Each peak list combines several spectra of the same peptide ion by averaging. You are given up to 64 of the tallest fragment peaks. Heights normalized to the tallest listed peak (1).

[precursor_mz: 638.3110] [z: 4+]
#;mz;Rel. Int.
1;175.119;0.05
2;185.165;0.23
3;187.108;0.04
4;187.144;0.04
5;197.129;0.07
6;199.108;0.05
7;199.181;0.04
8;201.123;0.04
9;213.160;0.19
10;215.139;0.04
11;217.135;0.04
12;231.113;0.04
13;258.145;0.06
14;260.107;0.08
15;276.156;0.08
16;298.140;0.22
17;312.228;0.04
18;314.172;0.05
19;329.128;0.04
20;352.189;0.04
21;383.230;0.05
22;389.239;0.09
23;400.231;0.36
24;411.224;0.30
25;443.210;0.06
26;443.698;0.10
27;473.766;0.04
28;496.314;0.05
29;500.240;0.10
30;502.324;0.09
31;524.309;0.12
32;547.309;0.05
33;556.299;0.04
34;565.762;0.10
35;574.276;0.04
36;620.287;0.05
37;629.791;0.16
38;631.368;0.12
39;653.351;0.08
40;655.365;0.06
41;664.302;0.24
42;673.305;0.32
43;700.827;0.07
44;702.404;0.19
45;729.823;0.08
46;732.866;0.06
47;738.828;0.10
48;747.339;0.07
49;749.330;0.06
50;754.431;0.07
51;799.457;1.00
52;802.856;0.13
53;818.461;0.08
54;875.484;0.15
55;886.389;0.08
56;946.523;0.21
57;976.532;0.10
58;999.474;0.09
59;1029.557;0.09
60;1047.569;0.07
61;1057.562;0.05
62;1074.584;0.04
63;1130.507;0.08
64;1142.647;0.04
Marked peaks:
276.156: y2 +EK
389.239: y3 +I
502.324: y4 +L
631.368: y5 +E
702.404: y6 +A
799.457: y7 +P
400.231: y7++
946.523: y8 +F
473.766: y8++
1074.584: y9 +Q
620.287: b5
749.330: b6 +E
886.389: b7 +H
443.698: b7++
999.474: b8 +I
500.240: b8++
1130.507: b9 +M
565.762: b9++
629.791: b10++ +Q
673.305: b11++ +S
738.828: b12++ +M
802.856: b13++ +Q
258.145: y2-H2O
1057.562: y9-NH3
664.302: b11-H2O++
729.823: b12-H2O++
260.107: int. MQ
298.140: int. PAE
314.172: int. AEL
411.224: int. PAEL
524.309: int. PAELI
653.351: int. PAELIE
Proposed peptide: KC[Carbamidomethyl]SMIEHIMQSMQFPAELIEK (confident)
Modified residues: carbamidomethylation on C2 | Elemental formula: C110H180N28O33S4 | Theoretical neutral mass: 2549.2150 Da | Intensity explained: 69% | From protein: Negative modulator of initiation of replication (seqA, P0AFY8) | Order taken from the database: K1-I5, E20-K21

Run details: organism=Escherichia coli. Fragmentation type: HCD.